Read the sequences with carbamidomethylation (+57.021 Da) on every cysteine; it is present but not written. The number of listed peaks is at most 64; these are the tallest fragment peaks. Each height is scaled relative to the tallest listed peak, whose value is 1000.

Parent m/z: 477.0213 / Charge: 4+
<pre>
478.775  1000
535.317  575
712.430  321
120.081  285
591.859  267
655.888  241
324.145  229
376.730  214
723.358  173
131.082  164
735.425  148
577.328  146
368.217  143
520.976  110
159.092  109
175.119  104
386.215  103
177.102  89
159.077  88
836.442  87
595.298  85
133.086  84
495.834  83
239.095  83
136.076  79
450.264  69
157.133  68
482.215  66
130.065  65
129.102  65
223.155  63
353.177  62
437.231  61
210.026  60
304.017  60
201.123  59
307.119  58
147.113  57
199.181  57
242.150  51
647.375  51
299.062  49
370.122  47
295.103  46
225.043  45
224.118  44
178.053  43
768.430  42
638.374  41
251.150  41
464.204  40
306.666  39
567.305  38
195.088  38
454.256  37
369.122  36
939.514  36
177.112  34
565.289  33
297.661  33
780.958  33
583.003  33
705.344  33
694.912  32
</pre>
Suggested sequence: GTWHIQILGFPLRPNR [99%]
Backbone bonds with an ion: 11 of 15
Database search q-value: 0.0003
Protein match: Bone morphogenetic protein 15 (BMP15, O95972)
Position in protein: 110-125
Order not shown by the fragments: G1-T2, P11-R13, P14-N15
Assignments: 120.08: Imm-F | 131.08: a2 | 159.08: b2 | 159.09: Imm-W | 175.12: y1 | 223.16: internal HI-CO | 242.15: internal IQ | 251.15: internal HI | 324.15: internal WH | 353.18: b6-H2O²⁺ | 368.22: y6-NH3²⁺ | 376.73: y6²⁺ | 386.22: y3 | 437.23: internal WHI | 450.26: y7²⁺ | 464.20: b4-H2O | 478.78: y8²⁺ | 482.22: b4 | 520.98: y13³⁺ | 535.32: y9²⁺ | 565.29: internal WHIQ | 567.31: a5 | 583.00: y14³⁺ | 591.86: y10²⁺ | 595.30: b5 | 638.37: y5-NH3 | 647.38: y11-NH3²⁺ | 655.89: y11²⁺ | 705.34: b6-H2O | 712.43: y12²⁺ | 723.36: b6 | 735.43: y6-NH3 | 780.96: y13²⁺ | 836.44: b7 | 939.51: y8-NH3

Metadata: Origin (species): Homo sapiens. Recorded for this sample: material: oocyte (single cell); time: metaphase II; treatment: in vivo maturation. Proteins were cut into peptides with trypsin. The peptide ions were fragmented by HCD; the mass spectrometer was Q Exactive HF.